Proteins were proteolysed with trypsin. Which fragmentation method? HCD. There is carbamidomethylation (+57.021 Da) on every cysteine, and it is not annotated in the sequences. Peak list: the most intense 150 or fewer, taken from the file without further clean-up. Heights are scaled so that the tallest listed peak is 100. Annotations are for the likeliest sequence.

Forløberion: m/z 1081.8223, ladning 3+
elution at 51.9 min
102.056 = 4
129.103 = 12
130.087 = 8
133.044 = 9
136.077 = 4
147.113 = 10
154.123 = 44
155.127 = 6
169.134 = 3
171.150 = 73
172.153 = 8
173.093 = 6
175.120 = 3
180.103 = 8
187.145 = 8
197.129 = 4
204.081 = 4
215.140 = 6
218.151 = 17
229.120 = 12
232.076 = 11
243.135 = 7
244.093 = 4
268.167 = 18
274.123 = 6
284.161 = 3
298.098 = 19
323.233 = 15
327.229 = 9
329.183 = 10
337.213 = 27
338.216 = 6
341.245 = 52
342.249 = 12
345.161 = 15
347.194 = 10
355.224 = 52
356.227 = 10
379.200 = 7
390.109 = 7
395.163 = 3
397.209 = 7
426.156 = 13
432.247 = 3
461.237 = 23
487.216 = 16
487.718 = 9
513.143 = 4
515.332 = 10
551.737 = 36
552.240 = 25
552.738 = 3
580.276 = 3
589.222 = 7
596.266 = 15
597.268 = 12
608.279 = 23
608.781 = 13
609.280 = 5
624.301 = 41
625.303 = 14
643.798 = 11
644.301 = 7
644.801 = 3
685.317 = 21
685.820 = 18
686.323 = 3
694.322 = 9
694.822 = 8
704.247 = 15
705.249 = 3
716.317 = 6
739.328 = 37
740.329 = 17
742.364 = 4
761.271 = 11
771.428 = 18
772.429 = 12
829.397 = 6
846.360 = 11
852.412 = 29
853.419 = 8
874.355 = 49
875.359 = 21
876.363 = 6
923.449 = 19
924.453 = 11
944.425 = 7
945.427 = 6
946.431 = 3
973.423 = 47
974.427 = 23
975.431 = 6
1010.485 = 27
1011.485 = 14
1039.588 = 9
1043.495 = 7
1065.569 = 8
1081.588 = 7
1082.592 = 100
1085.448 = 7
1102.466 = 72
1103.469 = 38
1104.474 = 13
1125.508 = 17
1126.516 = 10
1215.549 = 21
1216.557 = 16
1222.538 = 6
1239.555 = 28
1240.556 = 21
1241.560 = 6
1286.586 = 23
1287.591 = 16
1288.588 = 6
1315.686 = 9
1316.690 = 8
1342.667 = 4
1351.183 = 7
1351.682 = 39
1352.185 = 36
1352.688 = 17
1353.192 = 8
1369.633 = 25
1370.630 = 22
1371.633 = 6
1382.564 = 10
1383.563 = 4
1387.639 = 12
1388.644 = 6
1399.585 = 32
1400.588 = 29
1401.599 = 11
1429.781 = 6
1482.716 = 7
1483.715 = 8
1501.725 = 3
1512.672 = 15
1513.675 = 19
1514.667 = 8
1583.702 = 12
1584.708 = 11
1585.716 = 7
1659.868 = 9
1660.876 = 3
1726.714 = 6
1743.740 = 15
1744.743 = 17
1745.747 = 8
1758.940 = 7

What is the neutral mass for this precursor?
3242.445 Da, obtained as 3 × (m/z − 1.00728).

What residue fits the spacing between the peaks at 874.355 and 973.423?
Measured gap 99.068 versus residue mass 99.068: a match to valine (V).

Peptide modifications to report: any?
No, none to report.

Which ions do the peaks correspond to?
- 147.113: y1
- 218.151: y2
- 347.194: y3
- 461.237: y4
- 624.301: y5
- 739.328: y6
- 852.412: y7
- 923.449: y8
- 1010.485: y9
- 1125.508: y10
- 1239.555: y11
- 1399.585: y12
- 1512.672: y13
- 1583.702: y14
- 1743.740: y15
- 298.098: b2
- 426.156: b3
- 589.222: b4
- 704.247: b5
- 761.271: b6
- 874.355: b7
- 973.423: b8
- 487.216: b8^2+
- 1102.466: b9
- 551.737: b9^2+
- 1215.549: b10
- 608.279: b10^2+
- 1286.586: b11
- 643.798: b11^2+
- 1387.639: b12
- 694.322: b12^2+
- 129.103: y1-18
- 130.087: y1-17
- 329.183: y3-18
- 1222.538: y11-17
- 1382.564: y12-17
- 1726.714: y15-17
- 1085.448: b9-17
- 1369.633: b12-18
- 685.317: b12-18^2+
- 1482.716: b13-18
- 133.044: a1
- 846.360: a7
- 945.427: a8
- 173.093: internal AT
- 187.145: internal TI-28
- 197.129: internal TI-18
- 204.081: internal CA-28
- 215.140: internal TI
- 229.120: internal VE
- 232.076: internal CA
- 243.135: internal EL
- 244.093: internal NE
- 274.123: internal IC
- 345.161: internal ICA
- 390.109: internal CND
- 102.056: immonium E
- 136.077: immonium Y
- 487.718: b8^2+ iso1
- 552.240: b9^2+ iso1
- 552.738: b9^2+ iso2
- 608.781: b10^2+ iso1
- 609.280: b10^2+ iso2
- 625.303: y5 iso1
- 644.301: b11^2+ iso1
- 644.801: b11^2+ iso2
- 685.820: b12-18^2+ iso1
- 686.323: b12-18^2+ iso2
- 694.822: b12^2+ iso1
- 705.249: b5 iso1
- 740.329: y6 iso1
- 853.419: y7 iso1
- 875.359: b7 iso1
- 876.363: b7 iso2
- 924.453: y8 iso1
- 946.431: a8 iso1
- 974.427: b8 iso1
- 975.431: b8 iso2
- 1011.485: y9 iso1
- 1103.469: b9 iso1
- 1104.474: b9 iso2
- 1126.516: y10 iso1
- 1216.557: b10 iso1
- 1240.556: y11 iso1
- 1241.560: y11 iso2
- 1287.591: b11 iso1
- 1288.588: b11 iso2
- 1370.630: b12-18 iso1
- 1371.633: b12-18 iso2
- 1383.563: y12-17 iso1
- 1388.644: b12 iso1
- 1400.588: y12 iso1
- 1401.599: y12 iso2
- 1483.715: b13-18 iso1
- 1513.675: y13 iso1
- 1514.667: y13 iso2
- 1584.708: y14 iso1
- 1585.716: y14 iso2
- 1744.743: y15 iso1
- 1745.747: y15 iso2

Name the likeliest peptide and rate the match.
CHQYDGLVELATICALCNDSALDYNEAK
Certainty: almost certain

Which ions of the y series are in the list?
y1, y2, y3, y4, y5, y6, y7, y8, y9, y10, y11, y12, y13, y14 and y15.

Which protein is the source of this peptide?
Sarcoplasmic/endoplasmic reticulum calcium ATPase 2 (Atp2a2, O55143), residues 404 to 431.